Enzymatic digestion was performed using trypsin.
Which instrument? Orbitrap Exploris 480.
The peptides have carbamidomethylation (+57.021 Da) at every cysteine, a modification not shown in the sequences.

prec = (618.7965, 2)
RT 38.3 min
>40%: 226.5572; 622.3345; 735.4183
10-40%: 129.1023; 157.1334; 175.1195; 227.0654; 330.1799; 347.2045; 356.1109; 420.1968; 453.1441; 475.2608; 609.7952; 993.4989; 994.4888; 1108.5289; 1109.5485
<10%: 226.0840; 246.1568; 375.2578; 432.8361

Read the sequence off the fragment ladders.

Precursor record: m/z 618.7965 | charge 2+ | neutral mass 1235.578 Da.

Beginning at water plus a proton (19.018), read the y ions from the C-terminus:
y1 175.1195: +156.1017 = R
y2 246.1568: +71.0373 = A
y3 347.2045: +101.0477 = T
y4 475.2608: +128.0563 = Q
y5 622.3345: +147.0737 = F
y6 735.4183: +113.0838 = L/I
y8 993.4989: +258.0806 = a gap consistent with E + E
y9 1108.5289: +115.0300 = D
Between the last y ion and the whole peptide (MH+): 128.06 = Q

Combined: QD[258.0806 Da]LFQTAR. These steps give only the mass of each gap. L stands for leucine or isoleucine, which have the same mass.

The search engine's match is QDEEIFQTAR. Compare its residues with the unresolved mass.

258.0806 = EE (calculated 258.085)
Its calculated mass is 1235.578 Da, and the precursor gives 1235.578.

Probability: 0.99
Peak labels:
175.1195 → y1+ +R
246.1568 → y2+ +A
347.2045 → y3+ +T
475.2608 → y4+ +Q
622.3345 → y5+ +F
735.4183 → y6+ +I
993.4989 → y8+ +EE
1108.5289 → y9+ +D
330.1799 → y3-NH3+
226.0840 → b2-H2O+
227.0654 → b2-NH3+
356.1109 → b3-NH3+
609.7952 → p-H2O++